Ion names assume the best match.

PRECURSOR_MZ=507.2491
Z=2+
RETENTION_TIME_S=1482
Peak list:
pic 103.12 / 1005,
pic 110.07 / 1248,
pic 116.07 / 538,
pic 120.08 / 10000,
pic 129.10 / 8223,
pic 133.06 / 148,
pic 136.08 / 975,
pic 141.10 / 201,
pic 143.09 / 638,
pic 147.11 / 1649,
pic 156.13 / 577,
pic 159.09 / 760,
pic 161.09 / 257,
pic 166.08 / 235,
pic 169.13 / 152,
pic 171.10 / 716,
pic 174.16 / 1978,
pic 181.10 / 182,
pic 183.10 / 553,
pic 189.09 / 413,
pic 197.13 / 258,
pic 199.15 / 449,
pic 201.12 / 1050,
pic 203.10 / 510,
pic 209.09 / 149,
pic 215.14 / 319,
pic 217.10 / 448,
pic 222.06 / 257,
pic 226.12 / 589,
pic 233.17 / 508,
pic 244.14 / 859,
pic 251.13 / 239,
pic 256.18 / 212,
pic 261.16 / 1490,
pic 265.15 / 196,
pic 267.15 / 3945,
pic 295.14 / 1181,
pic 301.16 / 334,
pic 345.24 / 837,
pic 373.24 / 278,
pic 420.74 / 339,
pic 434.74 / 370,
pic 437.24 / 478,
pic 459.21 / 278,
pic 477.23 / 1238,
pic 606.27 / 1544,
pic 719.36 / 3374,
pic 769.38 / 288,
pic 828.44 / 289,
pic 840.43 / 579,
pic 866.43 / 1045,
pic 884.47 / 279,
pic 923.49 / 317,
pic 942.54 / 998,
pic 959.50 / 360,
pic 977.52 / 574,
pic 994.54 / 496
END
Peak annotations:
- 261.16: y2
- 477.23: y4
- 606.27: y5
- 719.36: y6
- 866.43: y7
- 295.14: b2
- 129.10: y1-H2O
- 267.15: a2
- 120.08: imm F
First choice: FFIETDNK
Match confidence: near certain
Modifications: none
Theoretical neutral mass: 1012.4866 Da
Precursor error: -2.9 ppm
Explained intensity: 56%
Residues the ladder does not order: T5-D6, N7-K8

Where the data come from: The digesting enzyme was trypsin.